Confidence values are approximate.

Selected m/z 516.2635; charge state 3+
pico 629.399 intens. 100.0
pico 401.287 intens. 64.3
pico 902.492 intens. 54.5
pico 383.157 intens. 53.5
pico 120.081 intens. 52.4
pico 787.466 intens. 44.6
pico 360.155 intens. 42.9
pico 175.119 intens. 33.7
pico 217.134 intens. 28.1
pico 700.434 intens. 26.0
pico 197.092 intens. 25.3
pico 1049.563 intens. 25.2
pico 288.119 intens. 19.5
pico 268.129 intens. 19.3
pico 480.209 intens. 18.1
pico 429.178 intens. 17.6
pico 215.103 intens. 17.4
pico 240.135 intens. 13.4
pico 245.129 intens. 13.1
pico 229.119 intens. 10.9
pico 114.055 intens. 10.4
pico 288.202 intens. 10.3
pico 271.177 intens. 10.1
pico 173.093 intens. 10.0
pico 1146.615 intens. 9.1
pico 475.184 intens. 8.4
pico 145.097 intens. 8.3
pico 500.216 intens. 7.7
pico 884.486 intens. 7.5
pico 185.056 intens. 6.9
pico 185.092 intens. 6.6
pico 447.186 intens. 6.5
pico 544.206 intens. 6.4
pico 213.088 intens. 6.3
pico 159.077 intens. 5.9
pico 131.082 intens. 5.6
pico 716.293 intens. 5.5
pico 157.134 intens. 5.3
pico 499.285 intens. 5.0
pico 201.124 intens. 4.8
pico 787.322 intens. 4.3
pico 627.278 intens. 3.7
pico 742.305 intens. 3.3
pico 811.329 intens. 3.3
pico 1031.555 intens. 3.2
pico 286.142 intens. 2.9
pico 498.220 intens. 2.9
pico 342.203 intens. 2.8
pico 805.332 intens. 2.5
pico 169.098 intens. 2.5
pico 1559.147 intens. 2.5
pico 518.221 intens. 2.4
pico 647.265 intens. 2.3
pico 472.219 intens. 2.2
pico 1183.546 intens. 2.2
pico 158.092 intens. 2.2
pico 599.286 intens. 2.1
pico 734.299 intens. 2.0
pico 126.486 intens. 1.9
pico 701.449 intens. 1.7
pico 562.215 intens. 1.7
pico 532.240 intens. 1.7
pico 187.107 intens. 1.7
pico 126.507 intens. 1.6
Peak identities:
- 629.399: y5
- 401.287: y3
- 902.492: y8
- 383.157: b4-18
- 120.081: imm(F)
- 787.466: y7
- 360.155: int(DPF)
- 175.119: y1
- 217.134: int(PF-28)
- 700.434: y6
- 197.092: b2-18
- 1049.563: y9
- 288.119: int(TAD)
- 268.129: b3-18
- 480.209: b5-18
- 215.103: b2
- 245.129: int(PF)
- 229.119: int(LD)
- 114.055: b1
- 288.202: y2
- 271.177: y2-17
- 173.093: int(TA)
- 1146.615: y10
- 475.184: int(DPFD)
- 145.097: int(TA-28)
- 884.486: y8-18
- 185.092: int(DP-28)
- 447.186: int(PFDS)
- 213.088: int(DP)
- 159.077: int(SA)
- 131.082: int(SA-28)
- 499.285: y4-17
- 201.124: int(LD-28)
- 627.278: b6-18
- 742.305: b7-18
- 1031.555: y9-18
- 286.142: b3
- 498.220: b5
- 342.203: int(LDL)
- 518.221: int(PFDSA)
- 158.092: y1-17
- 187.107: a2
Top hit: [+42.0106]-ATADPFDSALDLLR, secure
Modifications: acetylation on the N-terminus
Explained intensity: 89%
Bonds covered: 12 of 13
Protein's organism: Sordaria macrospora
Neutral mass: 1545.769 Da
Residues whose order the peaks leave open: L10-D11

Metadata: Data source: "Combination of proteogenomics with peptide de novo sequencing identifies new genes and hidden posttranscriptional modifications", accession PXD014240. Source species: Sordaria macrospora. Digestion: trypsin.